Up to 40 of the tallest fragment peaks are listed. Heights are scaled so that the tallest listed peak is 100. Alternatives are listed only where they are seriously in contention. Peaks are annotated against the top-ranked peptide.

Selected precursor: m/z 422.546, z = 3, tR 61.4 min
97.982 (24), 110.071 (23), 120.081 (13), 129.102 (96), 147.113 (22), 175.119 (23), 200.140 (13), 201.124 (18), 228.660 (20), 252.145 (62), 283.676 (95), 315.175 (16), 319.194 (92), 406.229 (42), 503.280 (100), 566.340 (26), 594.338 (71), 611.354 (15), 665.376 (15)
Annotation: {"503.280": "y5+", "129.102": "y1-H2O+", "319.194": "y3+", "594.338": "b6-H3PO4+", "252.145": "y5++", "406.229": "y4+", "147.113": "y1+", "201.124": "y2-NH3+", "315.175": "b3+", "665.376": "b7-H3PO4+", "200.140": "y2-H2O+"}
Proposed peptides:
- SRAPS[Phospho]LAPSTAK (prob. 90%)
- S[Phospho]RAPSLAPSTAK (prob. 10%)
Same sequence; the site is what is uncertain.
Mods: phosphorylation on S5
Elemental formula: C50H89N16O20P
Explained intensity: 70%

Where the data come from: The sample material stems from Caenorhabditis elegans. Experimental condition: material: whole animals, neuronal proteins labelled by TurboID; genotype: pan-neuronal pkc-1(A160E) gain of function; pan-neuronal TurboID; time: young adult; extract: streptavidin-enriched proteins, phosphopeptides. The proteins were cleaved with trypsin. Instrument: Q Exactive HF; fragmentation: HCD.